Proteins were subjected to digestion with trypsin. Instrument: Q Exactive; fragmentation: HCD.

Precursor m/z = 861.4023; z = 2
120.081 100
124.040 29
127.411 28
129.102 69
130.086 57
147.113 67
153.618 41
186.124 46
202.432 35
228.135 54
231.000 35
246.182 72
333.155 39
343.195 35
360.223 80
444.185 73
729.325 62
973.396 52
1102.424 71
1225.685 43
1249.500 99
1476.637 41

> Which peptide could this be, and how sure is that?
GRDDLGDEDEFINVK
Confidence: 99%

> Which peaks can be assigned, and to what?
- Imm-F, 120.081
- y1-18, 129.102
- y1-17, 130.086
- y1, 147.113
- internal IN, 228.135
- y2, 246.182
- y3-17, 343.195
- y3, 360.223
- b4, 444.185
- b7, 729.325
- b9, 973.396
- b10, 1102.424
- b11, 1249.500
- b13, 1476.637

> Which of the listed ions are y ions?
y1, y2 and y3.